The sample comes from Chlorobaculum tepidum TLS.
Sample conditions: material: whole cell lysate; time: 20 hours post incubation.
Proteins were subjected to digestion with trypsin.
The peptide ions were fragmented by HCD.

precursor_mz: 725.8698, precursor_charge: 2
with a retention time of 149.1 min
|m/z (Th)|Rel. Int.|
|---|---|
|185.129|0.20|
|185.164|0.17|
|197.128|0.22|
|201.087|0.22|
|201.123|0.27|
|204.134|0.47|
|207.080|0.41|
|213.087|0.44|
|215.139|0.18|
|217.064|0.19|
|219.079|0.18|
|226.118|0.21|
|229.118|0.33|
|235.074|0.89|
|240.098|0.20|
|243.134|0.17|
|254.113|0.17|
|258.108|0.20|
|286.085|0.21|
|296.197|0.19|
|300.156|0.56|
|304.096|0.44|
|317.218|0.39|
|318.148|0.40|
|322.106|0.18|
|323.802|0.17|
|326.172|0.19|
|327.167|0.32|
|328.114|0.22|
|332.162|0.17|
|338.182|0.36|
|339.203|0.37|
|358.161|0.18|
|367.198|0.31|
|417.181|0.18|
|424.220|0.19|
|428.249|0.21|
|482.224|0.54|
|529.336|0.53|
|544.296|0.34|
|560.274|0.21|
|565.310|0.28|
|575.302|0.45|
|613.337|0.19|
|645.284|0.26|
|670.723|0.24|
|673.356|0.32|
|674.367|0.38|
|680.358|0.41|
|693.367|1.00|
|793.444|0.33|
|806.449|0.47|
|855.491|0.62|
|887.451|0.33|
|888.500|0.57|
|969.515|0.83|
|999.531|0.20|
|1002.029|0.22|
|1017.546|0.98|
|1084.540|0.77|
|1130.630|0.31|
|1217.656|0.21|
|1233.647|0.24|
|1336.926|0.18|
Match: (pyro)-QAALDYIQQVYR (99%)
Theoretical neutral mass: 1449.7252 Da
Intensity explained: 28%
Bond coverage: 7 of 11
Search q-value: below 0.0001
Ions assigned: 338.182 (y2); 565.310 (y4); 693.367 (y5); 806.449 (y6); 969.515 (y7); 1084.540 (y8); 254.113 (b3); 367.198 (b4); 482.224 (b5); 645.284 (b6); 226.118 (a3); 339.203 (a4); 300.156 (internal ALD)
Probable second peptide in the scan: M(ox)AVIELVDYAEAPSAAPVVSK, charge 3, m/z 726.04; its peaks: 219.079 (b2); 318.148 (b3); 529.336 (y5); 560.274 (b5); 673.356 (b6); 855.491 (y9); 887.451 (b8)